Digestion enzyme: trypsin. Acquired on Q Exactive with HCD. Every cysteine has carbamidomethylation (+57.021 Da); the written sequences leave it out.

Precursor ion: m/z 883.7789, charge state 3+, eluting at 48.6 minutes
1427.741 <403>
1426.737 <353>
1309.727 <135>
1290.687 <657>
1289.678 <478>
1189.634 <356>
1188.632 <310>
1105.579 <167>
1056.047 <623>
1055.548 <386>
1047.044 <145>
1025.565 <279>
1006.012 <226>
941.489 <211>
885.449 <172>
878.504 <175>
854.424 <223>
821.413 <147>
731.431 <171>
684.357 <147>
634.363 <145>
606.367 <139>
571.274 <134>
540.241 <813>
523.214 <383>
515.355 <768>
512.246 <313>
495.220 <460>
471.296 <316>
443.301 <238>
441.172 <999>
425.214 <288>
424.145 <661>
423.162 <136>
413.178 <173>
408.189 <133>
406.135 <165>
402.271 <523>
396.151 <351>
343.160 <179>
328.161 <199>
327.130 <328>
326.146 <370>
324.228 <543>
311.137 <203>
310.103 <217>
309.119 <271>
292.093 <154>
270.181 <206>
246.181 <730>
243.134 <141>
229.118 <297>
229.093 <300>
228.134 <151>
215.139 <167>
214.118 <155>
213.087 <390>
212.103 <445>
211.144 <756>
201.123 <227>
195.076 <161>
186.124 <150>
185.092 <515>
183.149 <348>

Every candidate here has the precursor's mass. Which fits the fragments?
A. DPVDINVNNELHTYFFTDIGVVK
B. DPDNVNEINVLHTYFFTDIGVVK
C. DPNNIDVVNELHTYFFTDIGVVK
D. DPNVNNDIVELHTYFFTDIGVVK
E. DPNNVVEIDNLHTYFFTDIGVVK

The answer is DPNNVVEIDNLHTYFFTDIGVVK, option E. Matches among the b and y ions: 11 for A, 10 for B, 13 for C, 13 for D and 16 for E.

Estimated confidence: 99%
Peak identities:
185.092  a2
186.124  internal NV-28
195.076  b2-18
201.123  internal VE-28
212.103  internal PN
213.087  b2
214.118  internal NV
215.139  internal EI-28
228.134  internal NL
229.093  internal NN
229.118  internal VE
243.134  internal EI
246.181  y2
270.181  internal IGV
309.119  b3-18
310.103  b3-17
311.137  internal YF
326.146  internal PNN
327.130  b3
328.161  internal NNV
343.160  internal IDN
402.271  y4
413.178  a4
423.162  b4-18
424.145  b4-17
425.214  internal PNNV
441.172  b4
512.246  a5
515.355  y5
523.214  b5-17
540.241  b5
731.431  y7
878.504  y8
941.489  y16(2+)
1006.012  y17(2+)
1025.565  y9
1055.548  y18(2+)
1056.047  y18(2+) M+1
1188.632  y10
1189.634  y10 M+1
1289.678  y11
1290.687  y11 M+1
1426.737  y12
1427.741  y12 M+1